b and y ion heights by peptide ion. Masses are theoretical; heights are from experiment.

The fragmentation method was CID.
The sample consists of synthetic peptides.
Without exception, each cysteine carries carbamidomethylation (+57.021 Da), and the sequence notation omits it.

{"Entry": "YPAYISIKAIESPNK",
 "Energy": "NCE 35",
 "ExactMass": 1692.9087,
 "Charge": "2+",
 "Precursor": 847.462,
 "mass": [261.123,261.156,332.160,358.208,445.241,495.224,500.295,504.282,543.811,574.283,600.353,608.308,625.345,681.885,687.367,695.340,717.387,717.404,758.404,765.930,774.409,808.424,886.499,936.519,999.583,1007.556,1086.615,1120.640,1199.699,1249.683,1336.715,1362.763,1433.767,1433.800,1530.853,1547.810],
 "rel": [6.6,6.6,22.3,13.7,54.9,13.7,0.5,1.0,2.7,13.5,3.8,18.3,1.2,28.3,15.7,5.6,19.2,19.2,44.7,60.4,5.1,13.2,41.4,11.4,18.8,14.0,100.0,18.9,49.0,55.5,20.5,22.0,16.9,16.9,1.2,2.0],
 "annotation": ["b2","y2","b3","y3","y4","b4","y9 2+","b9 2+","y10 2+","y5","y11 2+","b5","b11 2+","y12 2+","y6","b6","b13 2+","y13 2+","y7","y14 2+","b14 2+","b7","y8","b8","y9","b9","y10","b10","y11","b11","b12","y12","b13","y13","y14","b14"]}

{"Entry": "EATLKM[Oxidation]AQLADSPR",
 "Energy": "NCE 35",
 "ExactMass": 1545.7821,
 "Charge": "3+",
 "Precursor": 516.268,
 "mass": [175.119,180.106,201.087,272.160,272.172,273.138,302.135,329.680,359.204,381.197,393.709,415.219,429.227,445.226,474.231,501.768,502.745,537.287,543.314,545.268,566.793,594.800,623.335,638.316,658.352,673.858,690.349,709.377,761.386,786.410,857.448,889.445,1002.529],
 "rel": [2.9,0.3,4.0,4.1,4.1,10.0,1.7,31.2,14.3,6.5,8.6,5.1,5.7,14.0,100.0,32.7,4.6,14.7,1.8,95.3,43.6,7.3,10.1,1.3,59.7,22.4,1.8,4.2,3.1,3.7,2.7,3.2,0.5],
 "annotation": ["y1","y3 2+","b2","b5 2+","y2","y5 2+","b3","y6 2+","y3","b7 2+","y7 2+","b4","y8 2+","b8 2+","y4","b9 2+","y9 2+","b10 2+","b5","y5","y10 2+","b11 2+","y11 2+","b12 2+","y6","y12 2+","b6","y13 2+","b7","y7","y8","b8","b9"]}

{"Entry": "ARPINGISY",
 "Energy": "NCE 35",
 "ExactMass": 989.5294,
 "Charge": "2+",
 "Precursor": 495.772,
 "mass": [182.081,228.146,269.113,305.177,325.198,361.719,382.197,405.235,438.282,439.219,460.253,552.325,553.262,609.347,666.346,722.431,763.398,809.463],
 "rel": [25.8,9.5,72.7,0.7,0.1,5.9,1.8,34.5,6.3,4.3,0.7,5.0,3.8,4.3,0.1,100.0,19.2,32.4],
 "annotation": ["y1","b2","y2","b6 2+","b3","b7 2+","y3","b8 2+","b4","y4","y8 2+","b5","y5","b6","y6","b7","y7","b8"]}

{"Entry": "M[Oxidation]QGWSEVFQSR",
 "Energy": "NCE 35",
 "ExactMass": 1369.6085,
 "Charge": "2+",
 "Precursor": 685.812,
 "mass": [262.151,276.101,333.123,383.198,390.210,519.202,537.278,548.265,606.234,612.294,636.346,735.277,765.389,834.345,852.421,981.413,1038.500,1095.522,1109.472,1196.504,1223.580],
 "rel": [15.1,20.2,18.2,0.4,23.5,27.4,69.9,0.4,6.2,3.7,40.7,8.2,29.2,21.8,100.0,8.1,21.2,59.6,8.8,3.5,3.0],
 "annotation": ["y2","b2","b3","y6 2+","y3","b4","y4","y9 2+","b5","y10 2+","y5","b6","y6","b7","y7","b8","y8","y9","b9","b10","y10"]}

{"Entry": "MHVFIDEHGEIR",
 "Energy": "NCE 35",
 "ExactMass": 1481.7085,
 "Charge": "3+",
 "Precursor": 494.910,
 "mass": [175.119,258.125,269.107,288.203,306.167,368.175,370.688,372.181,417.246,428.201,474.267,484.743,505.232,515.244,533.742,558.278,598.264,607.812,611.326,628.328,654.806,676.341,740.369,743.354,855.396,872.397,968.480,1115.548,1195.520,1214.616],
 "rel": [1.3,0.5,31.4,7.2,5.3,13.2,23.3,0.3,1.9,3.2,13.2,4.9,1.0,1.9,0.5,34.9,10.9,100.0,10.1,2.8,0.6,19.7,1.6,23.0,3.1,2.2,1.8,0.4,0.1,0.2],
 "annotation": ["y1","b4 2+","b2","y2","y5 2+","b3","y6 2+","b6 2+","y3","y7 2+","y4","y8 2+","b8 2+","b4","b9 2+","y9 2+","b10 2+","y10 2+","y5","b5","b11 2+","y11 2+","y6","b6","y7","b7","y8","y9","b10","y10"]}

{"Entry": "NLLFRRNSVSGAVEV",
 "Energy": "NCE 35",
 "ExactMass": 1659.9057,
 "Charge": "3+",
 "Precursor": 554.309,
 "mass": [228.134,247.129,341.218,346.197,400.748,417.234,474.256,488.287,501.286,509.270,561.288,587.320,594.336,622.847,644.388,658.365,660.855,707.899,717.397,747.388,772.421,800.489,861.431,914.532,1017.532],
 "rel": [0.6,2.8,0.2,0.6,0.1,0.2,0.2,0.1,0.6,0.8,0.1,0.1,0.5,0.5,0.1,7.6,0.8,34.5,1.7,0.1,100.0,0.1,0.2,0.1,0.1],
 "annotation": ["b2","y2","b3","y3","b6 2+","y4","y5","b4","b8 2+","y10 2+","y6","y11 2+","b10 2+","b11 2+","b5","b12 2+","y12 2+","b13 2+","y13 2+","y8","b14 2+","b6","y9","b7","y10"]}

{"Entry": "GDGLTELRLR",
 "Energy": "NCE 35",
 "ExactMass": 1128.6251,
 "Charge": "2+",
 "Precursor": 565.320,
 "mass": [173.056,175.119,230.077,288.203,343.161,343.719,394.243,444.209,444.304,450.785,479.296,536.809,557.388,573.251,686.336,686.431,787.478,842.437,900.562,955.521,957.584],
 "rel": [0.2,1.2,0.6,1.2,0.5,0.5,1.0,0.8,0.8,0.6,100.0,0.9,5.9,0.2,0.9,0.9,1.4,1.5,0.1,2.5,0.2],
 "annotation": ["b2","y1","b3","y2","b4","y5 2+","y6 2+","b5","y3","y7 2+","y8 2+","y9 2+","y4","b6","b7","y5","y6","b8","y7","b9","y8"]}

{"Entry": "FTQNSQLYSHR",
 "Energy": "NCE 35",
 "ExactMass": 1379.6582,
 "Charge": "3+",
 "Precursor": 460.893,
 "mass": [175.119,200.109,249.123,281.640,312.178,338.182,377.182,399.210,402.212,445.728,491.225,502.749,562.273,566.778,578.257,603.781,617.302,675.357,706.315,803.416,819.400,890.448],
 "rel": [4.8,2.5,27.5,14.4,6.2,6.9,3.1,32.4,8.7,22.8,3.6,41.7,40.6,100.0,7.9,31.9,86.0,16.7,13.9,2.5,5.3,1.3],
 "annotation": ["y1","y3 2+","b2","y4 2+","y2","y5 2+","b3","y3","y6 2+","y7 2+","b4","y8 2+","y4","y9 2+","b5","b10 2+","y10 2+","y5","b6","y6","b7","y7"]}

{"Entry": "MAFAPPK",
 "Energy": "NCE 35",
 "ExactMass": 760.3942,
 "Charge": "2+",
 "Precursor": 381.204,
 "mass": [147.113,203.085,244.166,280.166,341.218,350.153,412.255,421.190,518.243,559.324,615.296,630.361],
 "rel": [1.1,39.8,1.4,5.1,19.5,14.1,16.5,9.5,1.4,100.0,1.6,37.0],
 "annotation": ["y1","b2","y2","y5 2+","y3","b3","y4","b4","b5","y5","b6","y6"]}

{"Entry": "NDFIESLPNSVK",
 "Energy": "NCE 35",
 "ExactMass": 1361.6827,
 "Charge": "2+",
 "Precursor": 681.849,
 "mass": [230.077,246.181,329.200,333.213,372.716,377.146,437.237,447.256,490.230,493.779,544.309,567.314,619.272,624.827,657.393,706.304,744.425,819.388,873.468,916.441,986.552,1030.484,1117.516,1133.620,1216.584,1248.647],
 "rel": [5.4,1.0,0.1,1.7,0.1,66.8,0.1,1.6,34.4,0.2,86.0,8.7,22.2,0.9,22.7,8.7,44.3,24.4,100.0,0.8,45.3,1.2,2.4,15.9,7.5,0.1],
 "annotation": ["b2","y2","y6 2+","y3","y7 2+","b3","y8 2+","y4","b4","y9 2+","y5","y10 2+","b5","y11 2+","y6","b6","y7","b7","y8","b8","y9","b9","b10","y10","b11","y11"]}

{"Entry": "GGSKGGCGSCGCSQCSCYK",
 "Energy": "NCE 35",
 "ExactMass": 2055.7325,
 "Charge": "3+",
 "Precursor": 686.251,
 "mass": [202.082,279.123,302.629,310.176,330.177,331.140,359.138,374.656,387.199,423.168,444.220,454.671,466.684,470.207,483.182,546.699,557.239,563.197,575.210,604.251,606.713,655.225,661.272,670.742,698.741,717.269,727.252,748.304,750.758,794.274,807.267,835.778,845.328,864.289,874.289,908.335,928.336,932.360,955.821,965.356,971.852,1000.363,1092.391,1125.387,1149.412,1212.419,1309.443,1340.478,1396.475,1500.508],
 "rel": [0.7,0.1,1.1,16.9,2.8,1.5,3.9,5.5,3.0,6.8,4.8,9.7,18.0,29.4,12.1,17.4,63.1,23.3,33.7,37.0,13.1,46.5,36.7,40.5,9.2,100.0,24.9,31.7,33.9,21.9,8.9,4.6,41.7,18.7,26.1,25.1,6.8,88.1,50.2,19.8,7.1,6.3,15.5,12.6,30.4,5.3,3.0,2.3,0.4,0.2],
 "annotation": ["b3","y4 2+","b7 2+","y2","b4","b8 2+","y5 2+","b9 2+","b5","y6 2+","b6","b10 2+","y7 2+","y3","b11 2+","y8 2+","y4","b12 2+","y9 2+","b7","b13 2+","y10 2+","b8","b14 2+","y11 2+","y5","y12 2+","b9","b15 2+","b16 2+","y13 2+","y14 2+","y6","y15 2+","b17 2+","b10","y16 2+","y7","b18 2+","b11","y17 2+","y18 2+","y8","b12","y9","b13","y10","b14","y11","b15"]}

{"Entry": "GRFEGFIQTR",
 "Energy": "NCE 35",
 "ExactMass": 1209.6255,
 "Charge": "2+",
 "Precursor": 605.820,
 "mass": [175.119,214.130,274.135,276.167,347.669,361.198,361.203,404.211,404.225,468.240,490.241,499.259,517.309,518.764,547.262,577.309,664.378,694.331,721.399,807.415,850.442,935.473,997.510,1036.521],
 "rel": [4.1,11.0,0.2,6.0,0.7,3.8,3.8,14.7,14.7,0.2,46.9,2.2,19.6,1.7,4.5,6.8,11.2,20.6,100.0,32.0,26.7,24.4,44.8,10.6],
 "annotation": ["y1","b2","b5 2+","y2","b6 2+","b3","y6 2+","b7 2+","y3","b8 2+","b4","y8 2+","y4","b9 2+","b5","y9 2+","y5","b6","y6","b7","y7","b8","y8","b9"]}

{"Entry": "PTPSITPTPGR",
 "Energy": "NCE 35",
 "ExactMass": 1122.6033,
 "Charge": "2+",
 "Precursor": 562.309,
 "mass": [175.119,199.108,232.140,264.150,296.160,329.193,371.216,383.193,414.732,430.241,463.259,496.277,513.783,527.294,597.324,628.341,694.377,741.425,795.425,828.457,892.477,925.510,949.499,1026.558],
 "rel": [0.1,5.5,0.1,0.1,0.1,1.5,0.2,1.0,0.1,0.4,100.0,3.8,2.3,14.7,3.9,14.3,0.2,2.9,0.8,1.6,0.1,27.2,0.1,0.4],
 "annotation": ["y1","b2","y2","y5 2+","b3","y3","y7 2+","b4","y8 2+","y4","y9 2+","b5","y10 2+","y5","b6","y6","b7","y7","b8","y8","b9","y9","b10","y10"]}